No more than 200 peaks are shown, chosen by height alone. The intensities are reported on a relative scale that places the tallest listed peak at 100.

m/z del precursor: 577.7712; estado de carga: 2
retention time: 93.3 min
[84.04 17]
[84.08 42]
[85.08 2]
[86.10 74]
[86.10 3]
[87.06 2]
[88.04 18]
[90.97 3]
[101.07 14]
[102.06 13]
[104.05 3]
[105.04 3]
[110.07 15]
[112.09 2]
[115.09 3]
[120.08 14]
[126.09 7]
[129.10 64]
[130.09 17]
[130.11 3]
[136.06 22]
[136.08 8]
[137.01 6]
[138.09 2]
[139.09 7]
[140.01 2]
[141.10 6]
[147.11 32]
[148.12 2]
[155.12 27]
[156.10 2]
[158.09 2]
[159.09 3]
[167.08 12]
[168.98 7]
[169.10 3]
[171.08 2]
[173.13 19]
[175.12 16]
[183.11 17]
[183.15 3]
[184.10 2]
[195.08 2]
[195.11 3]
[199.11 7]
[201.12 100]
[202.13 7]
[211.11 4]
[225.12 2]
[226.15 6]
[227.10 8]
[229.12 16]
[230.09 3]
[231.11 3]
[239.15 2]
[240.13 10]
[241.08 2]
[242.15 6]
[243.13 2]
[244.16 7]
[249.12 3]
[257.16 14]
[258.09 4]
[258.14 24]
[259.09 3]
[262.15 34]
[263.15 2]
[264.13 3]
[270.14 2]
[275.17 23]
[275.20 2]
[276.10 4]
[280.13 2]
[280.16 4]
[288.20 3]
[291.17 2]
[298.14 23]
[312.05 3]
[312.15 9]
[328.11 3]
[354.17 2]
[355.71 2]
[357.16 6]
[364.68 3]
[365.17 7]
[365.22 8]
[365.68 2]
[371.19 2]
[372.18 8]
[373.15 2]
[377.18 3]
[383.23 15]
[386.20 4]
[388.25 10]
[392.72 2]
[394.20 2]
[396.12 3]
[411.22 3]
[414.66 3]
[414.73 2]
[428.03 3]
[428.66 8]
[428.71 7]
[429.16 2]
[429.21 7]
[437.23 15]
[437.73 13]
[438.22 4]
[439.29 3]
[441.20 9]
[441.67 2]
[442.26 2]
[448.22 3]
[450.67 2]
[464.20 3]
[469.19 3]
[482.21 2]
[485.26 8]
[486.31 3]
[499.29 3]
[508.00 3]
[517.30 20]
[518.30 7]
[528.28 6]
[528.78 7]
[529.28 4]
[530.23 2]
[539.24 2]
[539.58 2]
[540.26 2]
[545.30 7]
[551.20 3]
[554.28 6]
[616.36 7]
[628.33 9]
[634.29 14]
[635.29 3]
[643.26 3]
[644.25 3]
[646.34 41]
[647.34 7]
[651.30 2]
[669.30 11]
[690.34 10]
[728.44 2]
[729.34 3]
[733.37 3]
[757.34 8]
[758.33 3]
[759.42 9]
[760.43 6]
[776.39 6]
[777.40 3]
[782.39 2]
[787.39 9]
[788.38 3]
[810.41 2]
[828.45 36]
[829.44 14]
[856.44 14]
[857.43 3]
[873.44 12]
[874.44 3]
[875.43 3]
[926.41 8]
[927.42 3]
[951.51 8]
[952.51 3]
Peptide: DLS[Phospho]LEEIQK
Certainty: high, 99%
Mass error: +0.9 ppm
Explained intensity: 52%
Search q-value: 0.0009
Order not fixed by the main ion series: D1-L2
Fragment ions: imm(E-18) at 84.04, imm(K-17) at 84.08, imm(K-17)+i at 85.08, imm(L/I) at 86.10, a1 at 88.04, imm(Q) at 101.07, imm(E) at 102.06, y1-18 at 129.10, y1-17 at 130.09, y1-18+i at 130.11, y1 at 147.11, y1+i at 148.12, a2 at 201.12, a2+i at 202.13, b2-18 at 211.11, b2 at 229.12, y2-18 at 257.16, y2-17 at 258.14, y2 at 275.17, b3-98 at 298.14, internal-LEE-18 at 354.17, internal-EIQ at 371.19, internal-LEE at 372.18, y3 at 388.25, b3 at 396.12, b4-98 at 411.22, y7-98(2+) at 414.73, internal-LEEI at 485.26, y4-18 at 499.29, y4 at 517.30, y4+i at 518.30, parent-98(2+) at 528.78, parent-98(2+)+i at 529.28, b5-98 at 540.26, y5-18 at 628.33, y5 at 646.34, y5+i at 647.34, b6-98 at 669.30, y6 at 759.42, y6+i at 760.43, b7-98 at 782.39, y7-98 at 828.45, y7-98+i at 829.44, y7 at 926.41, y7+i at 927.42

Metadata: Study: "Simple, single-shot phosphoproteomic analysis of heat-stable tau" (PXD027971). Species in the dataset: Macaca mulatta and Rattus norvegicus. The sample: material: dorsolateral prefrontal cortex; time: 25.3 years of age; age group: aged; extract: heat-stable fraction, TiO2 phosphopeptide enrichment. For digestion, trypsin was used. Which instrument? Q Exactive.